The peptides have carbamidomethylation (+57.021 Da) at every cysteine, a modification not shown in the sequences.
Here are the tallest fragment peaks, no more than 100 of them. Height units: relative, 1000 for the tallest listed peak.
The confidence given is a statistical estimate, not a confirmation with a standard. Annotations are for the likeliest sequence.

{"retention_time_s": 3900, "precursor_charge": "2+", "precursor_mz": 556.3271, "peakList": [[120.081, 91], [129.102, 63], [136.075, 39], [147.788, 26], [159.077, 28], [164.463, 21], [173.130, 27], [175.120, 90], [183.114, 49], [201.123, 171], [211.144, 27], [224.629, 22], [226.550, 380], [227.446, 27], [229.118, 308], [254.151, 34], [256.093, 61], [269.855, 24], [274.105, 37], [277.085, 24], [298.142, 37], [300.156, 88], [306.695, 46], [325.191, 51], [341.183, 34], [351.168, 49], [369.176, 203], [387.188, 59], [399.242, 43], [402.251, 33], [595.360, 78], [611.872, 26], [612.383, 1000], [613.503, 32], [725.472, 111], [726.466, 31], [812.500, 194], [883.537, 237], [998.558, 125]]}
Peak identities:
  175.12 y1+ +R
  402.25 y3+ +NL
  612.38 y5+ +PL
  306.70 y5++
  725.47 y6+ +I
  812.50 y7+ +S
  883.54 y8+ +A
  998.56 y9+ +D
  229.12 b2+ +LD
  300.16 b3+ +A
  387.19 b4+ +S
  595.36 y5-NH3+
  369.18 b4-H2O+
  201.12 a2+
  159.08 int AS
  211.14 int IP
  256.09 int DAS-H2O
  274.11 int DAS
Candidate: LDASIPLNLR 0.99
Mods: none | Error: -0.1 ppm | Backbone bonds with an ion: 7 of 9 | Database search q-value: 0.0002 | Protein match: amidase (FOMPIDRAFT_130741, S8EQX9)

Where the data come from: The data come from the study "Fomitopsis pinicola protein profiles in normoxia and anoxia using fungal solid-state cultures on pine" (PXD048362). The analysed material came from Fomitopsis pinicola. The digestion used trypsin. Spectra were acquired on Orbitrap Exploris 480.